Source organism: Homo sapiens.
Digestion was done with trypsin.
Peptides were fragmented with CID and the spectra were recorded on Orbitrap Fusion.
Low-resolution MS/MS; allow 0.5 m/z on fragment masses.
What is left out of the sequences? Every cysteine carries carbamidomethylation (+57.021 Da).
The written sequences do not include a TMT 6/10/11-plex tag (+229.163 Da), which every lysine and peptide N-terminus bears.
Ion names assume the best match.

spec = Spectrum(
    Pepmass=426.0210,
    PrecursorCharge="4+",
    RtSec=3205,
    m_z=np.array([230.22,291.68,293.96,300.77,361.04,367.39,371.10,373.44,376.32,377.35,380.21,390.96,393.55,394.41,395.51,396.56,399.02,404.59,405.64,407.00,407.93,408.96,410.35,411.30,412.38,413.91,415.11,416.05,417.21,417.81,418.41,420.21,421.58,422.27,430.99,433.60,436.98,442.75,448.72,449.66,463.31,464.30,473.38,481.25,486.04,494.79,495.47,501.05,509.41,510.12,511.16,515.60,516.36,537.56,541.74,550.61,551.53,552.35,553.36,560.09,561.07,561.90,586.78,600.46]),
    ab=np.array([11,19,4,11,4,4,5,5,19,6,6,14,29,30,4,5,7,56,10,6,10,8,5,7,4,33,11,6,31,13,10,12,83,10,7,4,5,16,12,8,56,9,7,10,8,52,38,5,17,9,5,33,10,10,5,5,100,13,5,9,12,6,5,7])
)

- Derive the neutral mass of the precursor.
  Take the m/z, subtract 1.00728, multiply what remains by 4, and you get 1700.055 Da.

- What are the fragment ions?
  376.32 = y1 +K, 463.31 = y2 +S, 600.46 = y3 +H, 494.79 = b5^2+, 551.53 = b6^2+ +L, 413.91 = b7^3+ +H, 377.35 = y1 M+1, 464.30 = y2 M+1

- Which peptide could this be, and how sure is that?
  - KTATQLHSK, 0.95